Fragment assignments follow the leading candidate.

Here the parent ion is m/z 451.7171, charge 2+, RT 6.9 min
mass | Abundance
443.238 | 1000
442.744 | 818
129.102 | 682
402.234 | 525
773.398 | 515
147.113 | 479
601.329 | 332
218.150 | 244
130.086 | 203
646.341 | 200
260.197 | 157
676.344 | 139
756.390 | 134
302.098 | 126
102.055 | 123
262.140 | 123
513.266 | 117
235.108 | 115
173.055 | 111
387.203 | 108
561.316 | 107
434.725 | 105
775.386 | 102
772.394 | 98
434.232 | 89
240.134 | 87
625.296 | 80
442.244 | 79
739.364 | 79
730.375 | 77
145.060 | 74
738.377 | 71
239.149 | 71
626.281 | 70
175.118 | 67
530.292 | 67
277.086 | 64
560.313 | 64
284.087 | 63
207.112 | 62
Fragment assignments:
- immonium E, 102.055
- y1-18, 129.102
- y1-17, 130.086
- a2, 145.060
- y1, 147.113
- b2, 173.055
- y2, 218.150
- b3-18, 284.087
- b3, 302.098
- y4, 402.234
- y5-17, 513.266
- y5, 530.292
- y6, 601.329
- y7, 730.375
Best hit: DGEAQPSAK (prob. 0.99)
Mods: none | Molecular formula: C36H59N11O16 | Calculated mass: 901.4141 Da | Mass error: +6.1 ppm | Intensity explained: 41% | Bonds covered: 6 of 8 | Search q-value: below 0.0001 | From protein: Efflux transporter, RND family, MFP subunit (Amuc_2041, B2UP80) | Neutral mass: 901.420 Da | Residues the ladder does not order: D1-G2, P6-S7

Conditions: Material from Akkermansia muciniphila ATCC BAA-835 was analysed. Digestion: trypsin. Instrument: Orbitrap Exploris 480; fragmentation: HCD.